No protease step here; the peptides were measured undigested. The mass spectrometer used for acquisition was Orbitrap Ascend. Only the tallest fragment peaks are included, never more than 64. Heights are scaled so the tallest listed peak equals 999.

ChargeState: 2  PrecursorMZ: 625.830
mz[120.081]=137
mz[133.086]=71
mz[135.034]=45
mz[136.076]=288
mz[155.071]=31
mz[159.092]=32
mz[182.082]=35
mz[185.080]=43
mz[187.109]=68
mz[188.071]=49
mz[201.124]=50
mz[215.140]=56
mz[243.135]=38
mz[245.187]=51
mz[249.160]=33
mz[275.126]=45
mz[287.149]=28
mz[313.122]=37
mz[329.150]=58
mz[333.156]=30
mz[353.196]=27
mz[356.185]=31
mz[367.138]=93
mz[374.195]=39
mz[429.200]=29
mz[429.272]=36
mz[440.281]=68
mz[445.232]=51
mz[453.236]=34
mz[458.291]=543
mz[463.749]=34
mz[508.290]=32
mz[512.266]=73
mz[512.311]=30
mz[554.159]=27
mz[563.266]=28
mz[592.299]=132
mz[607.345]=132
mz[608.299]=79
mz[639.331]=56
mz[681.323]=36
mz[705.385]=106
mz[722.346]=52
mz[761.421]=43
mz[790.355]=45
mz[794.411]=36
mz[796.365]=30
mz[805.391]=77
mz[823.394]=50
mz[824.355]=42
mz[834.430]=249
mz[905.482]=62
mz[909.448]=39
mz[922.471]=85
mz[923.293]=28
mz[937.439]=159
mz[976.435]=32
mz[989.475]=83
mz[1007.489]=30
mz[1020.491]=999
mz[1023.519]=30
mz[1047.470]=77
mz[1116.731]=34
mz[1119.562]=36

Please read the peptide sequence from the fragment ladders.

At charge 2+, a precursor m/z of 625.830 gives a neutral mass of 1249.645 Da.

b ladder, read from the N-terminal end, beginning with a proton (1.007):
b2 275.126: +274.119 = a gap consistent with H + H
b3 374.195: +99.069 = V
b4 445.232: +71.037 = A
b5 592.299: +147.067 = F
b6 705.385: +113.086 = L/I
b7 834.430: +129.045 = E
b? 1020.491: +186.061 = a gap consistent with W, or A + D, or E + G
b? 1119.562: +99.071 = V
Subtracting water and the last b ion from MH+: 113.08 = L/I

The steps fix {274.119}VAFLE{186.061}VL, where a mass stands for residues that they leave open. Each L may be isoleucine.

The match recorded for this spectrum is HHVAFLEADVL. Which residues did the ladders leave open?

- HH: calculated 274.118, observed 274.119
- AD: calculated 186.064, observed 186.061
Total: 1249.646 Da calculated, 1249.645 Da from the precursor.

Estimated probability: 99%
Explained peaks:
275.126	b2
374.195	b3
445.232	b4
592.299	b5
705.385	b6
353.196	b6 2+
834.430	b7
453.236	b8 2+
1020.491	b9
1119.562	b10
356.185	b3-H2O
429.200	internal-LEAD
120.081	imm F